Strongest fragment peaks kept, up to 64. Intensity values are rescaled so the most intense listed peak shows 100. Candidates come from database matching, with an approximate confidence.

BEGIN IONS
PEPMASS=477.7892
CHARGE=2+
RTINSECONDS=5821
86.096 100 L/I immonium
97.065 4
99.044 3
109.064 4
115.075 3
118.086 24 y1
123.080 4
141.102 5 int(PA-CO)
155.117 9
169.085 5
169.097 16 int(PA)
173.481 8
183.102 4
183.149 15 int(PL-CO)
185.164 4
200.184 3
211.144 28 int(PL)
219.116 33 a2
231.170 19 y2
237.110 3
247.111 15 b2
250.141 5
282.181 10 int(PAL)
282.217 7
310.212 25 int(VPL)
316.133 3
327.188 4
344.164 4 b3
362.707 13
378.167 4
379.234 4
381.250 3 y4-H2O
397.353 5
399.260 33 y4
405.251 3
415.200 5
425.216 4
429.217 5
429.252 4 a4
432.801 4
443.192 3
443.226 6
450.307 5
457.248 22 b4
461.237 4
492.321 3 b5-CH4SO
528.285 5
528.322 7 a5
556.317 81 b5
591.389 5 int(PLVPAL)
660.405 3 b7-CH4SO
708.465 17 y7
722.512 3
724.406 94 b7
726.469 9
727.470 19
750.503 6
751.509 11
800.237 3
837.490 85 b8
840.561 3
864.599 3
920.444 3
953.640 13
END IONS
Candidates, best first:
#1 M(ox)VPLVPALV: 99%
Mods: oxidation on M1 | Elemental formula: C45H79N9O11S | Explained intensity: 75% | Bond coverage: 6 of 8 | Observed mass: 953.564 Da

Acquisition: The sample derives from Homo sapiens. Sample details: run type: fraction series; strain: SK-N-MC expressing HLA-A*02:01; material: cells; health: Ewing sarcoma; treatment: untreated; extract: HLA class I peptides (bb7.2 immunoprecipitation); fraction: 8. The samples were not digested with a protease. The instrument was Orbitrap Fusion.